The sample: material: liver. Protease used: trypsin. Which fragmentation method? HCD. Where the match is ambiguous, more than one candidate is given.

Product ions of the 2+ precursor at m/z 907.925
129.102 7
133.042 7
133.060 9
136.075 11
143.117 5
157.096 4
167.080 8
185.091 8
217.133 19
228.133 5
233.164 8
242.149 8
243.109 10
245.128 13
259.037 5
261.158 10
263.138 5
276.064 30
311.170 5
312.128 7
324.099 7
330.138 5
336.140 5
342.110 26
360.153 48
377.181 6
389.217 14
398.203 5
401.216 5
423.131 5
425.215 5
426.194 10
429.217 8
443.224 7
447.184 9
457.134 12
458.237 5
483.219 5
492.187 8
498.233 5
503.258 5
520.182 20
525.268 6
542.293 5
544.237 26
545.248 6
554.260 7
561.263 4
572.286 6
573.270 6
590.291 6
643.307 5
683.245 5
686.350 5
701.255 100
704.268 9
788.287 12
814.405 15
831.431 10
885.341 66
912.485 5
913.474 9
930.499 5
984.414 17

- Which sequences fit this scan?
  FLQNSLGAVPSPFDC[Carbamidomethyl]Y, very high, 99%

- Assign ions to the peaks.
  342.110 y2 +C[Carbamidomethyl]Y; 457.134 y3 +D; 701.255 y5 +PF; 788.287 y6 +S; 885.341 y7 +P; 984.414 y8 +V; 261.158 b2 +FL; 389.217 b3 +Q; 503.258 b4 +N; 590.291 b5 +S; 831.431 b8 +LGA; 930.499 b9 +V; 324.099 y2-H2O; 683.245 y5-H2O; 686.350 b6-NH3; 814.405 b8-NH3; 912.485 b9-H2O; 913.474 b9-NH3; 233.164 a2; 157.096 internal PS-CO; 167.080 internal PS-H2O; 185.091 internal PS; 217.133 internal PF-CO; 228.133 internal GAV; 242.149 internal LQ; 243.109 internal QN; 245.128 internal PF; 276.064 internal DC[Carbamidomethyl]; 312.128 internal QNS-H2O; 330.138 internal QNS; 360.153 internal PFD; 423.131 internal FDC[Carbamidomethyl]; 443.224 internal LQNS; 447.184 internal SPFD; 520.182 internal PFDC[Carbamidomethyl]; 544.237 internal PSPFD; 704.268 internal PSPFDC[Carbamidomethyl]; 133.042 Imm-C(cam); 136.075 Imm-Y

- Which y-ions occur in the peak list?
  y2, y3, y5, y6, y7 and y8.

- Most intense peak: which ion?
  The ion observed at m/z 701.255 is y5. It represents the last 5 residues (PFDCY), charge 1+.

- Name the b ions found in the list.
  b2, b3, b4, b5, b8 and b9.

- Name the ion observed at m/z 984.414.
  The m/z 984.414 peak is y8, meaning the last 8 residues (VPSPFDCY), charge 1+.